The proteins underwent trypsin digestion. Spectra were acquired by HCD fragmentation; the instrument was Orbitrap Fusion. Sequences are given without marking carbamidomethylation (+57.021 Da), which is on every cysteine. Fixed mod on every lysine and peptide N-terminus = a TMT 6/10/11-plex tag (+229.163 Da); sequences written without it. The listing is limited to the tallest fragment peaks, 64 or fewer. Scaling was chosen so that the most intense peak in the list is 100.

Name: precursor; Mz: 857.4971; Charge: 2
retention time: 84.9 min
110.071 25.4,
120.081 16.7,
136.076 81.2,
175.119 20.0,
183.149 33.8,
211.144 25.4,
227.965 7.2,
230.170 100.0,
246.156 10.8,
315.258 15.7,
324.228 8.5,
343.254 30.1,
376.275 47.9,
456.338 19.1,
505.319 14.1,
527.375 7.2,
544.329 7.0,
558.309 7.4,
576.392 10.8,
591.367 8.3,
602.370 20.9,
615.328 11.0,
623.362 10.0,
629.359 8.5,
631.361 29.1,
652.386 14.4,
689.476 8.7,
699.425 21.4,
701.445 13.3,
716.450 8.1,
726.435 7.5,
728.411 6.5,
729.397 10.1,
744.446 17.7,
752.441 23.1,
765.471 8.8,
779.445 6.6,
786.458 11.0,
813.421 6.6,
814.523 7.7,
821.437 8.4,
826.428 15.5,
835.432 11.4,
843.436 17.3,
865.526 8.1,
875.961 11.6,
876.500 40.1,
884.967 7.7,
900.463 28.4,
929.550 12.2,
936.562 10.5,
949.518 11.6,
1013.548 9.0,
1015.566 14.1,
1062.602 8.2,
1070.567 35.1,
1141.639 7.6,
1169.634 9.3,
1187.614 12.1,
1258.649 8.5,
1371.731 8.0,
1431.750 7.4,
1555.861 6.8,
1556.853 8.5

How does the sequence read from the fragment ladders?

Precursor neutral mass is 1712.980 Da (m/z 857.4971, charge state 2+).

We read the y series from the C-terminus, starting from water plus a proton (19.018):
y1 376.275: +357.257 = K(+229.16)
y2 505.319: +129.044 = E
y3 652.386: +147.067 = F
y4 765.471: +113.085 = L/I
y6 1015.566: +250.095 = a gap (could be S + Y, in either order)
y8 1187.614: +172.048 = a gap (could be D + G, in either order)
y9 1258.649: +71.035 = A
y10 1371.731: +113.082 = L/I
From the final y ion to the whole peptide (MH+): 342.26 = L/I with the terminal +229.16

b-ion series, N-terminus onward, starting at 1.007 (a proton):
b1 343.254: +342.247 = L/I with the terminal +229.16
b2 456.338: +113.084 = L/I
b3 527.375: +71.037 = A
b5 699.425: +172.050 = a gap (could be D + G, in either order)
b6 786.458: +87.033 = S
b7 949.518: +163.060 = Y
b8 1062.602: +113.084 = L/I
Subtract the last b ion from the whole peptide (MH+, less water): 633.37 = unidentified residues

So far the sequence reads LLA{172.050}SYLFEK, with masses in place of the unread parts. Any L could be I.

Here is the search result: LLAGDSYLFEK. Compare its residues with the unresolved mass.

GD accounts for the 172.050 gap (calc. 172.048).
Peptide mass: 1712.975 Da (calculated).

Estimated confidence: firm
Assignments: 230.170 (tag ion), 136.076 (imm. Y), 376.275 (y1), 343.254 (b1), 699.425 (b5), 456.338 (b2), 120.081 (imm. F), 315.258 (a1), 652.386 (y3), 505.319 (y2), 1015.566 (y6), 1187.614 (y8), 949.518 (b7), 786.458 (b6), 765.471 (y4), 1258.649 (y9), 1062.602 (b8), 1371.731 (y10), 527.375 (b3)